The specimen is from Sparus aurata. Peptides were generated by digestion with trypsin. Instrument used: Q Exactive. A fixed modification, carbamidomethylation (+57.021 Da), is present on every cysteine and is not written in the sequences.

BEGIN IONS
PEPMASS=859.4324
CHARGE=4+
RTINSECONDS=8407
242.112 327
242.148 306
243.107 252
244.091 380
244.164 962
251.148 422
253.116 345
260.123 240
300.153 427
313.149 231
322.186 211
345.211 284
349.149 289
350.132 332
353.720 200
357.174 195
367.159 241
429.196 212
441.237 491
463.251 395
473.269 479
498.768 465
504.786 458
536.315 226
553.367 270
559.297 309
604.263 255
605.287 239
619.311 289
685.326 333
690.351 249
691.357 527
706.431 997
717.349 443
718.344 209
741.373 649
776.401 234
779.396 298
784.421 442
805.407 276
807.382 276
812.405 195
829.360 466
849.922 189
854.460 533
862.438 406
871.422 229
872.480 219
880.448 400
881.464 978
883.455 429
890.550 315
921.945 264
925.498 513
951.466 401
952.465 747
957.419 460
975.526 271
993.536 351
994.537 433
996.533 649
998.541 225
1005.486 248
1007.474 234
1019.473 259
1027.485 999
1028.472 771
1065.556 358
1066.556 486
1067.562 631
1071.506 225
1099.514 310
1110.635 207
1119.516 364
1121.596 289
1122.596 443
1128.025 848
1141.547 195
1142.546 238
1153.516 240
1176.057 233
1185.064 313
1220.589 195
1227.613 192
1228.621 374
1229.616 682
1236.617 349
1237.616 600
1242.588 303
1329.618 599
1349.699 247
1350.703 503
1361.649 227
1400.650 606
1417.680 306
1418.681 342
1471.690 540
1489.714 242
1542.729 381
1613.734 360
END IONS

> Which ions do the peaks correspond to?
y5 = 605.287; y7 = 829.360; y8 = 957.419; y9 = 1028.472; y10 = 1141.547; y11 = 1242.588; y12 = 1329.618; y13 = 1400.650; y14 = 1471.690; y15 = 1542.729; y16 = 1613.734; y16^2 = 807.382; y17^2 = 871.422; y18^2 = 921.945; y20^2 = 1027.485; y20^3 = 685.326; y22^2 = 1099.514; y23^2 = 1128.025; b3 = 300.153; b7 = 741.373; b8 = 854.460; b9 = 925.498; b10 = 996.533; b11 = 1067.562; y23-17^2 = 1119.516; y24-17^2 = 1176.057; int. GSP = 242.112; int. ALG = 242.148; int. AST = 260.123; int. PNT = 313.149; int. ADLE = 429.196; y10 13C = 1142.546

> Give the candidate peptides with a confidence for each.
IADLEAQLAAALGGSPNTQAAAASTLAQSHEEAEK
Confidence: 99%
Runners-up: none in contention

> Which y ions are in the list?
y5, y7, y8, y9, y10, y11, y12, y13, y14, y15, y16, y17, y18, y20, y22 and y23.

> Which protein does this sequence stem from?
Protein phosphatase 1 regulatory subunit 21 (PPP1R21, A0A671YQL8), residues 600 to 634.

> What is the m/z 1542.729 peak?
m/z 1542.729, ion y15, the last 15 residues (AAASTLAQSHEEAEK), charge 1+.

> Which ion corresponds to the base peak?
That peak, m/z 1027.485, is y20^2: the last 20 residues (PNTQAAAASTLAQSHEEAEK), charge 2+.